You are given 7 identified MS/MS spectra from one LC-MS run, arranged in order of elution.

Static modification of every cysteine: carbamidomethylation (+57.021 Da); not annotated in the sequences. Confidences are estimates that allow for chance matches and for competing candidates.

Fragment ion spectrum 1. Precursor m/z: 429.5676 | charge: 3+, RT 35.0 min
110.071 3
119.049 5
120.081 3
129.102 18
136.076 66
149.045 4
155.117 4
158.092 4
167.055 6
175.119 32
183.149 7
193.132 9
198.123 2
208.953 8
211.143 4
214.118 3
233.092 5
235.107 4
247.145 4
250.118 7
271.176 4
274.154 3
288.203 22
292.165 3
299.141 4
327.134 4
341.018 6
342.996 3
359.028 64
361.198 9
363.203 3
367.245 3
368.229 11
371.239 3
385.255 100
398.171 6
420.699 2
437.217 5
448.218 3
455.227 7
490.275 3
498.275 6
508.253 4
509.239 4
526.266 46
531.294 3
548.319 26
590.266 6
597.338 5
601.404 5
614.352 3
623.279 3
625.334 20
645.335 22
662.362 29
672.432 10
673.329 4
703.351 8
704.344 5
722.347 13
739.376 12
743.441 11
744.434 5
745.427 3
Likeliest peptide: KYYAVNYPLR (0.99)
Modifications: none | Mass error: -0.7 ppm | Source protein: Histone deacetylase 1 (HDAC1, Q13547) | Organism: Homo sapiens
Fragment ions:
110.071 3 unassigned
119.049 5 unassigned
120.081 3 unassigned
129.102 18 unassigned
136.076 66 Imm-Y
149.045 4 unassigned
155.117 4 unassigned
158.092 4 y1-NH3
167.055 6 unassigned
175.119 32 y1
183.149 7 internal-PL-CO
193.132 9 y3++
198.123 2 unassigned
208.953 8 unassigned
211.143 4 internal-PL
214.118 3 internal-VN
233.092 5 unassigned
235.107 4 internal-YA
247.145 4 unassigned
250.118 7 unassigned
271.176 4 y2-NH3
274.154 3 b2-H2O
288.203 22 y2
292.165 3 b2
299.141 4 internal-YY-CO
327.134 4 internal-YY
341.018 6 unassigned
342.996 3 unassigned
359.028 64 unassigned
361.198 9 unassigned
363.203 3 unassigned
367.245 3 y3-H2O
368.229 11 y3-NH3
371.239 3 unassigned
385.255 100 y3
398.171 6 internal-YYA
420.699 2 unassigned
437.217 5 b3-H2O
448.218 3 internal-YAVN
455.227 7 b3
490.275 3 unassigned
498.275 6 a4
508.253 4 b4-H2O
509.239 4 b4-NH3
526.266 46 b4
531.294 3 y4-NH3
548.319 26 y4
590.266 6 unassigned
597.338 5 a5
601.404 5 unassigned
614.352 3 unassigned
623.279 3 unassigned
625.334 20 b5
645.335 22 y5-NH3
662.362 29 y5
672.432 10 unassigned
673.329 4 unassigned
703.351 8 unassigned
704.344 5 unassigned
722.347 13 b6-NH3
739.376 12 b6
743.441 11 unassigned
744.434 5 unassigned
745.427 3 unassigned

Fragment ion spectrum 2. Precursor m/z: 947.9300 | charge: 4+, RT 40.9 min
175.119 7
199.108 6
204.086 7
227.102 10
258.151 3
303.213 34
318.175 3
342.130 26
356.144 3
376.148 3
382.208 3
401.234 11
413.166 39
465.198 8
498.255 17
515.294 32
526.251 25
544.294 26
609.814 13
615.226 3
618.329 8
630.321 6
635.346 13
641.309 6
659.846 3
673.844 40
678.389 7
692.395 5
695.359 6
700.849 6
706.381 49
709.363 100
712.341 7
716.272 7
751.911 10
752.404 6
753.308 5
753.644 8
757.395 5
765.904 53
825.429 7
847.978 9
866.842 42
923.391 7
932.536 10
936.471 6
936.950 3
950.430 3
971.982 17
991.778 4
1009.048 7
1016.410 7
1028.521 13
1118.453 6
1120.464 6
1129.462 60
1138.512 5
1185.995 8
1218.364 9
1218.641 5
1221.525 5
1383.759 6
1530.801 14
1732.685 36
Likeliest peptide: RMLPHAPGVQMQAIPEDAIPEESGDEDEDDPDKR at M+1 (0.90)
Modifications: none | Source protein: Histone deacetylase 1 (HDAC1, Q13547) | Organism: Homo sapiens
Fragment ions:
175.119 7 y1
199.108 6 internal-PE-CO
204.086 7 unassigned
227.102 10 internal-PE
258.151 3 y4++
303.213 34 y2
318.175 3 b5++
342.130 26 internal-PED
356.144 3 internal-PEE
376.148 3 unassigned
382.208 3 internal-PGVQ
401.234 11 b3
413.166 39 internal-PEDA
465.198 8 unassigned
498.255 17 unassigned
515.294 32 y4
526.251 25 internal-PEDAI
544.294 26 b10++
609.814 13 b11++
615.226 3 internal-PEESGD
618.329 8 unassigned
630.321 6 y5
635.346 13 b5
641.309 6 internal-PGVQMQ
659.846 3 unassigned
673.844 40 b12++
678.389 7 a6
692.395 5 unassigned
695.359 6 unassigned
700.849 6 b13-NH3++
706.381 49 b6
709.363 100 b13++
712.341 7 unassigned
716.272 7 unassigned
751.911 10 unassigned
752.404 6 unassigned
753.308 5 y20+++
753.644 8 y20+++ isotope
757.395 5 b14-NH3++
765.904 53 b14++
825.429 7 unassigned
847.978 9 unassigned
866.842 42 y15++
923.391 7 y16++
932.536 10 unassigned
936.471 6 b17++
936.950 3 unassigned
950.430 3 unassigned
971.982 17 b18++
991.778 4 unassigned
1009.048 7 unassigned
1016.410 7 y18++
1028.521 13 b19++
1118.453 6 y9
1120.464 6 y20-H2O++
1129.462 60 y20++
1138.512 5 unassigned
1185.995 8 y21++
1218.364 9 unassigned
1218.641 5 unassigned
1221.525 5 y22++
1383.759 6 unassigned
1530.801 14 b14
1732.685 36 y15

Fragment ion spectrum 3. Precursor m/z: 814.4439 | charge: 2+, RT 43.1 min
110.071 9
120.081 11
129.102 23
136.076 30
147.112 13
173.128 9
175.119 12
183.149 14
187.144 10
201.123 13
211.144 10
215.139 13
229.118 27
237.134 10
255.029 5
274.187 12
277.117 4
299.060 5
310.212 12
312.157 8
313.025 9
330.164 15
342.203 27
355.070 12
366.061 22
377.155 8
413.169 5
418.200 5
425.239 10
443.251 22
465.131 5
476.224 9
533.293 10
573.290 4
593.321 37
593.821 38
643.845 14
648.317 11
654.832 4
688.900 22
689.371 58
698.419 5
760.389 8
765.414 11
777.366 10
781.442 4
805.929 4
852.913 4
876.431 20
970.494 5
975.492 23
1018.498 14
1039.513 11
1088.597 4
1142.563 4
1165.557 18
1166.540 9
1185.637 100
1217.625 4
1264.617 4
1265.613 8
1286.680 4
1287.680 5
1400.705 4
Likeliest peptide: IDLTPIVVEDKEEK (0.99)
Modifications: none | Mass error: +1.0 ppm | Source protein: Chromodomain-helicase-DNA-binding protein 4 (CHD4, Q14839) | Organism: Homo sapiens
Fragment ions:
110.071 9 unassigned
120.081 11 unassigned
129.102 23 y1-H2O
136.076 30 unassigned
147.112 13 y1
173.128 9 unassigned
175.119 12 unassigned
183.149 14 unassigned
187.144 10 unassigned
201.123 13 a2
211.144 10 unassigned
215.139 13 unassigned
229.118 27 b2
237.134 10 unassigned
255.029 5 unassigned
274.187 12 unassigned
277.117 4 unassigned
299.060 5 unassigned
310.212 12 internal-PIV
312.157 8 internal-DLT-H2O
313.025 9 unassigned
330.164 15 internal-DLT
342.203 27 b3
355.070 12 unassigned
366.061 22 unassigned
377.155 8 unassigned
413.169 5 unassigned
418.200 5 unassigned
425.239 10 b4-H2O
443.251 22 b4
465.131 5 unassigned
476.224 9 unassigned
533.293 10 y4
573.290 4 unassigned
593.321 37 y10++
593.821 38 y10++ isotope
643.845 14 y11++
648.317 11 y5
654.832 4 unassigned
688.900 22 unassigned
689.371 58 unassigned
698.419 5 unassigned
760.389 8 unassigned
765.414 11 unassigned
777.366 10 y6
781.442 4 unassigned
805.929 4 prec-NH3++
852.913 4 unassigned
876.431 20 y7
970.494 5 unassigned
975.492 23 y8
1018.498 14 unassigned
1039.513 11 unassigned
1088.597 4 unassigned
1142.563 4 unassigned
1165.557 18 unassigned
1166.540 9 unassigned
1185.637 100 y10
1217.625 4 unassigned
1264.617 4 unassigned
1265.613 8 unassigned
1286.680 4 y11
1287.680 5 y11 isotope
1400.705 4 unassigned

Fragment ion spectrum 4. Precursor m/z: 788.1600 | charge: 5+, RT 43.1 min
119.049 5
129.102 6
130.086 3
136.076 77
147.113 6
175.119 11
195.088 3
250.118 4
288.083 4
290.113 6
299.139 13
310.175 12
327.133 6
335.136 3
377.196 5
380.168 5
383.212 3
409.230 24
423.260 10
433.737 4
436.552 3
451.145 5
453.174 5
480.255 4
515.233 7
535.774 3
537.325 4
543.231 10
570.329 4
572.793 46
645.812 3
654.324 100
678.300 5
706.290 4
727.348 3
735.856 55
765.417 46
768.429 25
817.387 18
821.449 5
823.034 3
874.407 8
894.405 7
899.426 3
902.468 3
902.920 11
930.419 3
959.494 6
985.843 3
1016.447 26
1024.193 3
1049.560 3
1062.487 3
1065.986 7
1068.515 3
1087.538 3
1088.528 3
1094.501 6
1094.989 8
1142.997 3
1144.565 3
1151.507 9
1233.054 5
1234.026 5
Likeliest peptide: [+42.0106]-QTQGTRRKVCYYYDGDVGNYYYGQGHPMKPHR (0.90)
Modifications: acetylation on the N-terminus | Mass error: -9.5 ppm | Source protein: Histone deacetylase 1 (HDAC1, Q13547) | Organism: Homo sapiens
Fragment ions:
119.049 5 unassigned
129.102 6 unassigned
130.086 3 unassigned
136.076 77 Imm-Y
147.113 6 unassigned
175.119 11 y1
195.088 3 internal-GH
250.118 4 unassigned
288.083 4 internal-DGD
290.113 6 unassigned
299.139 13 internal-YY-CO
310.175 12 unassigned
327.133 6 internal-YY
335.136 3 internal-GNY
377.196 5 unassigned
380.168 5 internal-GQGH
383.212 3 y6++
409.230 24 y3
423.260 10 unassigned
433.737 4 unassigned
436.552 3 y11+++
451.145 5 internal-YDGD
453.174 5 unassigned
480.255 4 y8++
515.233 7 unassigned
535.774 3 y9-NH3++
537.325 4 y4
543.231 10 unassigned
570.329 4 unassigned
572.793 46 y10++
645.812 3 y11-NH3++
654.324 100 y11++
678.300 5 unassigned
706.290 4 unassigned
727.348 3 y12-NH3++
735.856 55 y12++
765.417 46 y6
768.429 25 unassigned
817.387 18 y13++
821.449 5 unassigned
823.034 3 b20+++
874.407 8 y14++
894.405 7 y15-NH3++
899.426 3 unassigned
902.468 3 y7
902.920 11 y15++
930.419 3 unassigned
959.494 6 y8
985.843 3 unassigned
1016.447 26 unassigned
1024.193 3 unassigned
1049.560 3 unassigned
1062.487 3 unassigned
1065.986 7 unassigned
1068.515 3 unassigned
1087.538 3 unassigned
1088.528 3 unassigned
1094.501 6 unassigned
1094.989 8 unassigned
1142.997 3 unassigned
1144.565 3 unassigned
1151.507 9 unassigned
1233.054 5 unassigned
1234.026 5 unassigned

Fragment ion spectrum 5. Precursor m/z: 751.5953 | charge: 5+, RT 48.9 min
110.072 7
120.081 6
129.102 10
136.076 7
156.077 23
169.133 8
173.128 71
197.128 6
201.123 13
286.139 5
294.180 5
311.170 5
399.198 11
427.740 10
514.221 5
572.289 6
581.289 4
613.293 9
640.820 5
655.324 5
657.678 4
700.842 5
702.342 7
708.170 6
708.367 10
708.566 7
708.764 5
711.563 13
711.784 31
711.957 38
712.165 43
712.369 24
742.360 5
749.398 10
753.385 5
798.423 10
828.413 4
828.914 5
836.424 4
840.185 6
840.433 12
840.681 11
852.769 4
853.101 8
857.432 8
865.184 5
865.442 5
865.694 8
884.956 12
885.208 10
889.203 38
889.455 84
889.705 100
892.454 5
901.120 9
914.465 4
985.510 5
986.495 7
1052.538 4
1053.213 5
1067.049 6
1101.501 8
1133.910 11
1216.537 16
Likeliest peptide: SIPVNEKDTLTYFIYSVKNDKNKSDLKVDSGVH (0.90)
Modifications: none | Mass error: +3.7 ppm | Source protein: Histone deacetylase complex subunit SAP30 (SAP30, O75446) | Organism: Homo sapiens
Fragment ions:
110.072 7 Imm-H
120.081 6 Imm-F
129.102 10 unassigned
136.076 7 Imm-Y
156.077 23 y1
169.133 8 unassigned
173.128 71 a2
197.128 6 unassigned
201.123 13 b2
286.139 5 unassigned
294.180 5 unassigned
311.170 5 internal-PVN
399.198 11 y4
427.740 10 y8++
514.221 5 y5
572.289 6 unassigned
581.289 4 unassigned
613.293 9 y6
640.820 5 unassigned
655.324 5 unassigned
657.678 4 unassigned
700.842 5 unassigned
702.342 7 unassigned
708.170 6 unassigned
708.367 10 unassigned
708.566 7 unassigned
708.764 5 unassigned
711.563 13 y31^5
711.784 31 unassigned
711.957 38 unassigned
712.165 43 unassigned
712.369 24 unassigned
742.360 5 unassigned
749.398 10 y20+++
753.385 5 unassigned
798.423 10 y21+++
828.413 4 y15++
828.914 5 y15++ isotope
836.424 4 unassigned
840.185 6 unassigned
840.433 12 unassigned
840.681 11 unassigned
852.769 4 y22+++
853.101 8 y22+++ isotope
857.432 8 b22+++
865.184 5 unassigned
865.442 5 b8-H2O
865.694 8 unassigned
884.956 12 unassigned
885.208 10 unassigned
889.203 38 unassigned
889.455 84 unassigned
889.705 100 unassigned
892.454 5 y16++
901.120 9 unassigned
914.465 4 unassigned
985.510 5 y18++
986.495 7 unassigned
1052.538 4 unassigned
1053.213 5 unassigned
1067.049 6 y19++
1101.501 8 unassigned
1133.910 11 unassigned
1216.537 16 unassigned

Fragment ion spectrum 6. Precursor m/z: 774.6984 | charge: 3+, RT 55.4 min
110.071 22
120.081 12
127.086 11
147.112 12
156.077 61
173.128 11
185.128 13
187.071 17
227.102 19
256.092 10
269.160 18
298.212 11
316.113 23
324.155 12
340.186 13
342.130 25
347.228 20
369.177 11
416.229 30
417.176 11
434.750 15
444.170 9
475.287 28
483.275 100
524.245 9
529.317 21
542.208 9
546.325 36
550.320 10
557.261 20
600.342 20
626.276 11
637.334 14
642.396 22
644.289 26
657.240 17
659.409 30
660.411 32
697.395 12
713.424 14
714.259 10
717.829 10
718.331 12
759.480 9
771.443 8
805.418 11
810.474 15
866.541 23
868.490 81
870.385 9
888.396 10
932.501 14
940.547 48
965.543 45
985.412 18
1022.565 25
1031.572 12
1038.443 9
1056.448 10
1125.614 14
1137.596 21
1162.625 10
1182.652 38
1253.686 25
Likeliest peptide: IGEEQSPEDAEDGPPELLFIH (0.99)
Modifications: none | Mass error: +1.5 ppm | Source protein: Histone-binding protein RBBP4 (RBBP4, Q09028) | Organism: Homo sapiens
Fragment ions:
110.071 22 Imm-H
120.081 12 Imm-F
127.086 11 unassigned
147.112 12 unassigned
156.077 61 y1
173.128 11 unassigned
185.128 13 unassigned
187.071 17 internal-GE
227.102 19 internal-PE
256.092 10 unassigned
269.160 18 y2
298.212 11 unassigned
316.113 23 internal-GEE
324.155 12 internal-PPE
340.186 13 internal-PEL
342.130 25 internal-PED
347.228 20 unassigned
369.177 11 unassigned
416.229 30 y3
417.176 11 unassigned
434.750 15 y7++
444.170 9 internal-GEEQ
475.287 28 unassigned
483.275 100 y8++
524.245 9 unassigned
529.317 21 y4
542.208 9 internal-PEDAE
546.325 36 unassigned
550.320 10 internal-PPELL
557.261 20 b5
600.342 20 internal-PELLF
626.276 11 b6-H2O
637.334 14 unassigned
642.396 22 y5
644.289 26 b6
657.240 17 internal-PEDAED
659.409 30 unassigned
660.411 32 unassigned
697.395 12 internal-PPELLF
713.424 14 internal-PELLFI
714.259 10 unassigned
717.829 10 unassigned
718.331 12 unassigned
759.480 9 unassigned
771.443 8 y6
805.418 11 unassigned
810.474 15 unassigned
866.541 23 unassigned
868.490 81 y7
870.385 9 b8
888.396 10 unassigned
932.501 14 unassigned
940.547 48 unassigned
965.543 45 y8
985.412 18 b9
1022.565 25 y9
1031.572 12 unassigned
1038.443 9 b10-H2O
1056.448 10 b10
1125.614 14 unassigned
1137.596 21 y10
1162.625 10 unassigned
1182.652 38 unassigned
1253.686 25 unassigned

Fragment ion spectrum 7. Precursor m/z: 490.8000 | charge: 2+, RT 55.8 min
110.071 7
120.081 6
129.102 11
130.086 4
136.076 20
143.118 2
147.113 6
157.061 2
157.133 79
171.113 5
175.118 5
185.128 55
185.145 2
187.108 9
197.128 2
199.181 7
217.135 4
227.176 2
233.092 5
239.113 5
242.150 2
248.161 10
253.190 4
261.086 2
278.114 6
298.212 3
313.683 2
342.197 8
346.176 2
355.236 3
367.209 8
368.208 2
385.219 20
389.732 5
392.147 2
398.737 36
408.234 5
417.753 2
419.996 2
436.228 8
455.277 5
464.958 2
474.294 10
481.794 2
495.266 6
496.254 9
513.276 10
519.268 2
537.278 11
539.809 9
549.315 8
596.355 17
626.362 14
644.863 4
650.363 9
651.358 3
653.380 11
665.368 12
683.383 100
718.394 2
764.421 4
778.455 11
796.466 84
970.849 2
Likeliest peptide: ALLGLQHTK (0.99)
Modifications: none | Mass error: +4.1 ppm | Source protein: Ras-responsive element-binding protein 1 (RREB1, Q92766) | Organism: Homo sapiens
Fragment ions:
110.071 7 Imm-H
120.081 6 unassigned
129.102 11 y1-H2O
130.086 4 y1-NH3
136.076 20 unassigned
143.118 2 internal-LG-CO
147.113 6 y1
157.061 2 unassigned
157.133 79 a2
171.113 5 internal-LG
175.118 5 unassigned
185.128 55 b2
185.145 2 unassigned
187.108 9 unassigned
197.128 2 unassigned
199.181 7 internal-LL-CO
217.135 4 unassigned
227.176 2 internal-LL
233.092 5 unassigned
239.113 5 internal-HT
242.150 2 internal-LQ
248.161 10 y2
253.190 4 unassigned
261.086 2 unassigned
278.114 6 unassigned
298.212 3 b3
313.683 2 y5++
342.197 8 y6++
346.176 2 unassigned
355.236 3 b4
367.209 8 y3-H2O
368.208 2 unassigned
385.219 20 y3
389.732 5 y7-H2O++
392.147 2 unassigned
398.737 36 y7++
408.234 5 unassigned
417.753 2 unassigned
419.996 2 unassigned
436.228 8 internal-GLQH
455.277 5 y8++
464.958 2 unassigned
474.294 10 unassigned
481.794 2 prec-H2O++
495.266 6 y4-H2O
496.254 9 y4-NH3
513.276 10 y4
519.268 2 unassigned
537.278 11 unassigned
539.809 9 unassigned
549.315 8 unassigned
596.355 17 unassigned
626.362 14 y5
644.863 4 unassigned
650.363 9 unassigned
651.358 3 unassigned
653.380 11 unassigned
665.368 12 y6-H2O
683.383 100 y6
718.394 2 unassigned
764.421 4 unassigned
778.455 11 y7-H2O
796.466 84 y7
970.849 2 unassigned

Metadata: Material from Homo sapiens was analysed. Ion dissociation was performed by HCD.